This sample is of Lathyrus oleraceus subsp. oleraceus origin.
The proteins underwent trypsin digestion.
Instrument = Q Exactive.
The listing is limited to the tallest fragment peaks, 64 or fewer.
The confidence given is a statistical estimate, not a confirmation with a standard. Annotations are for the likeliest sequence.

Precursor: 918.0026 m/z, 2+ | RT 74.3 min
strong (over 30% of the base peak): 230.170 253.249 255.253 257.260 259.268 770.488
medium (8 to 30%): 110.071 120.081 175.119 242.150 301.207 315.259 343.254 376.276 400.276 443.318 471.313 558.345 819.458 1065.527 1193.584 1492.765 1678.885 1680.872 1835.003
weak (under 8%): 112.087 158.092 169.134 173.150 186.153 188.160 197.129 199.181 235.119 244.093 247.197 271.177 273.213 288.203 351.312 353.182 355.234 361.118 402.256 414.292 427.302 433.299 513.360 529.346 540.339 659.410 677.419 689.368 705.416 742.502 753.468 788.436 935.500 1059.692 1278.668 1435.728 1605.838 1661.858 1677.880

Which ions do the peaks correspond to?
intact tag at 230.170, y6 at 770.488, y1 at 175.119, p at 1835.003, b6 at 819.458, a1 at 315.259, b8 at 1065.527, b1 at 343.254, b2 at 400.276, b4 at 558.345, b3 at 471.313, imm. F at 120.081, y13 at 1492.765, b9 at 1193.584, a3 at 443.318, y1-NH3 at 158.092, b5 at 705.416, a5 at 677.419, y2-NH3 at 271.177, y4 at 529.346, y12 at 1435.728, imm. R-NH3 at 112.087, y6-NH3 at 753.468, internal NMD at 361.118, y2 at 288.203, b4-H2O at 540.339, internal IQL at 355.234

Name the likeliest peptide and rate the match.
* [+229.1629]-LGASFNMDQIQLIR, very strong

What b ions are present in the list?
b1, b2, b3, b4, b5, b6, b8 and b9.

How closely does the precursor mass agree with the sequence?
m/z (calc) = 918.0060; error = -3.7 ppm.

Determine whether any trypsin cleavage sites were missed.
The peptide contains none.